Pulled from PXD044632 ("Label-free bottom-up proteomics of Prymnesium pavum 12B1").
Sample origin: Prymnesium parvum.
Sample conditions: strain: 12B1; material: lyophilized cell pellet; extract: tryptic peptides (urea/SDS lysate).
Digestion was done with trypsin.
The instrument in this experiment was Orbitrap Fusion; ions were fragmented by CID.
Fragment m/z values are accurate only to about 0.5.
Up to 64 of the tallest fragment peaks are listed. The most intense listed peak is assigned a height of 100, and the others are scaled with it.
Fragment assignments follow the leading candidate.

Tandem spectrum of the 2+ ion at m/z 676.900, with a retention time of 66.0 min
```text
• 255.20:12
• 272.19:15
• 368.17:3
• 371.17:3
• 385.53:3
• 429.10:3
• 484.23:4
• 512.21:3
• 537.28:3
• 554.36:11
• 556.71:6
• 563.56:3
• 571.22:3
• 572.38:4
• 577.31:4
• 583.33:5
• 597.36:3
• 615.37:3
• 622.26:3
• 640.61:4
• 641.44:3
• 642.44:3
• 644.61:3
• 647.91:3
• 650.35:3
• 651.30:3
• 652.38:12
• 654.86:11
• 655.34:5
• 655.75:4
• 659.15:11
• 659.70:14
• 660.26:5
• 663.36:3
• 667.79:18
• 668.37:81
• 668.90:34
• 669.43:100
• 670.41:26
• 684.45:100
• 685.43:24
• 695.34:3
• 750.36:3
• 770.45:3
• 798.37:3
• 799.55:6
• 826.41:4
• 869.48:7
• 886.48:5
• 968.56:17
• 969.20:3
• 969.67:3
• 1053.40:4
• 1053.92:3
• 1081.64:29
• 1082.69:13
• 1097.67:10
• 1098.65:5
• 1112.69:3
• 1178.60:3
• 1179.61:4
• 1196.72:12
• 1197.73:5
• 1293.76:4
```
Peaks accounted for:
| m/z | ion |
|---|---|
| 272.19 | y2 |
| 484.23 | y4 |
| 583.33 | y5 |
| 684.45 | y6 |
| 799.55 | y7 |
| 1097.67 | y10 |
| 1196.72 | y11 |
| 554.36 | b5 |
| 669.43 | b6 |
| 770.45 | b7 |
| 869.48 | b8 |
| 968.56 | b9 |
| 1081.64 | b10 |
| 255.20 | y2-NH3 |
| 368.17 | y3-NH3 |
| 1179.61 | y11-NH3 |
| 537.28 | b5-NH3 |
| 652.38 | b6-NH3 |
| 668.37 | precursor-H2O²⁺ |
| 670.41 | b6 isotope |
| 685.43 | y6 isotope |
| 1082.69 | b10 isotope |
| 1098.65 | y10 isotope |
| 1197.73 | y11 isotope |
Leading candidate: RVNALDTVVIPR
Confidence in the match: almost certain, 99%
Modifications: none
Elemental formula: C59H105N19O17
Calculated mass: 1351.7936 Da
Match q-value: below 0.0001
From protein: V-type proton ATPase subunit D (AB1Y20_008742, A0AB34IR72)
Protein positions: 169-180
Species: Prymnesium parvum
Observed mass: 1351.785 Da
Residues the ladder does not order: N3-L5, P11-R12